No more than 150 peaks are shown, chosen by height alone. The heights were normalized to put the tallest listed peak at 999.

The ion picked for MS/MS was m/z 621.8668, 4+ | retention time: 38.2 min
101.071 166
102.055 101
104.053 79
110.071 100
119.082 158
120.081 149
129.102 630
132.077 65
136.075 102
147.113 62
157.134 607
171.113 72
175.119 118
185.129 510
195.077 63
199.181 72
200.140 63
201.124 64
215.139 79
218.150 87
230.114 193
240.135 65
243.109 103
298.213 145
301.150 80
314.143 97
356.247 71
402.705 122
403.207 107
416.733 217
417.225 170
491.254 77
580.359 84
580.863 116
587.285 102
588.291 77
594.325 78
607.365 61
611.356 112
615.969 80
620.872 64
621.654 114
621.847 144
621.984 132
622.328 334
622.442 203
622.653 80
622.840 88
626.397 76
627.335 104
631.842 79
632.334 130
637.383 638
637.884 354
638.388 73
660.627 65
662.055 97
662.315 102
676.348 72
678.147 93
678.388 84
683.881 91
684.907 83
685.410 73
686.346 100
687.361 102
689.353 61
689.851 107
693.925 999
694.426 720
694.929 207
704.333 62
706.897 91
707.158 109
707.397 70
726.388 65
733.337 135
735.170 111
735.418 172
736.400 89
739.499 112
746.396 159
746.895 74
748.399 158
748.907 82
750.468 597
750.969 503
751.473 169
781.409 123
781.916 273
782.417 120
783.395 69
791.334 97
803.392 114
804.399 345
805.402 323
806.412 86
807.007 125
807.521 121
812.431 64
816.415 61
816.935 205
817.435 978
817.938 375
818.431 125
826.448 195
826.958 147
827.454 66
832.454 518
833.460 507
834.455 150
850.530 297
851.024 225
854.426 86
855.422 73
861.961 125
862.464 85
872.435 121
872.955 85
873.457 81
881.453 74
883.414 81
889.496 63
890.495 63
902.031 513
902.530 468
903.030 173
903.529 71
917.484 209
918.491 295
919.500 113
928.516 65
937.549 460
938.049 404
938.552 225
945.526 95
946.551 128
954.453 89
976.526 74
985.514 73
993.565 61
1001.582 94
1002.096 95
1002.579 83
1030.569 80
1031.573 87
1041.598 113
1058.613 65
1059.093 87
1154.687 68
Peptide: ALLANQACSLILNGRITTTLAKAK - firm
Modifications: none
Elemental formula: C108H194N32O32S
Monoisotopic mass: 2483.4258 Da
Precursor error: +5.0 ppm
Matched intensity: 42%
Bonds covered: 14 of 23
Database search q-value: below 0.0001
Observed mass: 2483.438 Da
Order taken from the database: A1-L2, G14-K22
Matched peaks: y1+ 147.113, y2+ 218.150, y11++ 580.359, y12++ 637.383, y13++ 693.925, y14++ 750.468, y15++ 807.007, y16++ 850.530, y17++ 902.031, y18++ 937.549, y19++ 1001.582, y20++ 1058.613, b2+ 185.129, b3+ 298.213, b6+ 611.356, b9+ 872.435, b10+ 985.514, y1-H2O+ 129.102, y2-H2O+ 200.140, y2-NH3+ 201.124, b6-NH3+ 594.325, b9-H2O+ 854.426, a2+ 157.134, immonium Q 101.071, y11++ M+1 580.863, y12++ M+1 637.884, y12++ M+2 638.388, y13++ M+1 694.426, y13++ M+2 694.929, y14++ M+1 750.969, y14++ M+2 751.473, y16++ M+1 851.024, b9-H2O+ M+1 855.422, y17++ M+1 902.530, y17++ M+2 903.030, y17++ M+3 903.529, y18++ M+1 938.049, y18++ M+2 938.552

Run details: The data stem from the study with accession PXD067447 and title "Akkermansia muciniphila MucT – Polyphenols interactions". The biological source of the sample is Akkermansia muciniphila ATCC BAA-835. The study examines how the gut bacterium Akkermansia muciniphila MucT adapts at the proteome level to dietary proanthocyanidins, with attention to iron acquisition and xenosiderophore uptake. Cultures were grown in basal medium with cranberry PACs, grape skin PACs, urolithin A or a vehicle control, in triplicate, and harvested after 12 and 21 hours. The sample: strain: MucT (ATCC BAA-835); material: cells; medium: basal medium; treatment: vehicle control; time: 21 h. The digest was prepared with trypsin. Fragment spectra were generated by HCD and measured on Orbitrap Exploris 480.